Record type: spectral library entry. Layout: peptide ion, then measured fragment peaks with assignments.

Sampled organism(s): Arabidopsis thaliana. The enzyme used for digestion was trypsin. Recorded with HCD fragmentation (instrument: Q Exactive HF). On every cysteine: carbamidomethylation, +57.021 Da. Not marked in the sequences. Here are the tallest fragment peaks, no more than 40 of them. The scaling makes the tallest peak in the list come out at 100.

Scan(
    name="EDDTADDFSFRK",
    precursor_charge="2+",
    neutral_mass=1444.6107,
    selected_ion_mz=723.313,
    mass=[129.102, 147.113, 172.072, 189.086, 199.072, 209.908, 217.082, 227.066, 229.093, 245.076, 303.213, 314.098, 342.092, 360.104, 403.147, 407.230, 409.228, 425.130, 443.141, 450.281, 461.151, 493.241, 496.164, 514.180, 537.314, 543.764, 570.291, 571.296, 601.278, 658.794, 684.385, 705.302, 714.309, 799.409, 914.439, 985.474, 1086.514, 1102.483, 1103.485, 1201.551],
    abundance=[11, 13, 44, 13, 23, 19, 25, 30, 54, 16, 10, 11, 43, 22, 10, 32, 11, 39, 70, 15, 16, 14, 20, 23, 48, 51, 12, 12, 38, 18, 69, 18, 99, 61, 100, 82, 32, 20, 26, 24],
    assignment=["y1-H2O+", "y1+", "", "", "", "", "a2+", "b2-H2O+", "", "b2+", "y2+", "", "b3-H2O+", "b3+", "int(DDTA)", "", "", "", "b4-H2O+", "y3+", "b4+", "y8++", "", "b5-H2O+", "y4+", "y9++", "", "", "y10++", "y11++", "y5+", "", "precursor-H2O++", "y6+", "y7+", "y8+", "y9+", "", "", "y10+"]
)
Assignment confidence: confident, 99%

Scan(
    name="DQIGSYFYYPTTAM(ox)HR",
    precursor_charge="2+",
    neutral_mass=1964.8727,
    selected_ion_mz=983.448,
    mass=[120.082, 129.066, 129.103, 133.061, 136.075, 175.119, 226.083, 227.066, 243.134, 244.093, 244.166, 278.114, 301.937, 301.979, 319.749, 357.177, 362.137, 501.224, 530.259, 532.253, 646.285, 755.105, 763.295, 765.401, 783.352, 811.362, 829.399, 860.430, 877.880, 886.883, 928.474, 961.416, 974.432, 992.450, 1155.543, 1302.595, 1414.654, 1465.619, 1609.705, 1837.768],
    abundance=[7, 7, 8, 7, 9, 25, 8, 7, 8, 100, 12, 9, 22, 45, 7, 10, 7, 7, 7, 7, 8, 7, 7, 33, 7, 7, 100, 8, 19, 11, 11, 10, 8, 43, 43, 31, 7, 7, 13, 7],
    assignment=["immonium F", "", "", "", "immonium Y", "y1+", "b2-H2O+", "b2-NH3+", "", "b2+", "", "", "", "", "", "b3+", "", "b5+", "y4+", "", "b6-H2O+", "", "", "y7-CH4SO+", "", "b7+", "y7+", "", "", "", "", "", "b8+", "y8+", "y9+", "y10+", "", "", "y13+", ""]
)
Assignment confidence: confident, 99%

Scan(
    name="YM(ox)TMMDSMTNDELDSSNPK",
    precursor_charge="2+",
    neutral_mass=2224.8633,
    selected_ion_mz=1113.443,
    mass=[125.372, 136.075, 230.080, 244.167, 261.355, 302.070, 302.112, 311.105, 394.142, 412.154, 532.275, 543.197, 561.113, 573.300, 611.165, 760.384, 866.416, 889.425, 1118.504, 1219.543, 1350.592, 1437.629, 1552.634, 1683.638, 1906.189],
    abundance=[18, 23, 100, 59, 15, 94, 41, 87, 28, 38, 24, 26, 18, 18, 26, 26, 20, 23, 23, 74, 23, 38, 25, 33, 25],
    assignment=["", "immonium Y", "", "y2+", "", "", "", "b2+", "b3-H2O+", "b3+", "y5+", "b4+", "", "", "", "y7+", "", "y8+", "y10+", "y11+", "y12+", "y13+", "y14+", "", ""]
)
Assignment confidence: confident, 99%

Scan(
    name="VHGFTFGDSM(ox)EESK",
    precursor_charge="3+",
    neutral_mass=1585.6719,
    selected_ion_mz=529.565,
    mass=[103.054, 110.072, 120.081, 129.103, 130.087, 135.094, 136.076, 147.113, 175.119, 205.098, 217.083, 234.145, 237.135, 253.130, 294.156, 297.117, 302.084, 304.198, 376.662, 441.223, 492.231, 506.264, 524.263, 542.273, 662.301, 726.298, 765.382, 796.320, 834.342, 841.327, 898.342],
    abundance=[4, 17, 100, 18, 6, 3, 27, 14, 8, 6, 5, 15, 25, 4, 6, 4, 34, 4, 4, 8, 7, 4, 22, 18, 4, 15, 7, 4, 6, 7, 15],
    assignment=["", "immonium H", "immonium F", "y1-H2O+", "y1-NH3+", "", "", "y1+", "", "int(GF)", "int(ES)", "y2+", "b2+", "", "b3+", "", "", "", "", "b4+", "y4+", "", "b5-H2O+", "b5+", "y6-CH4SO+", "y6+", "", "", "", "y7+", "y8+"]
)
Assignment confidence: confident, 99%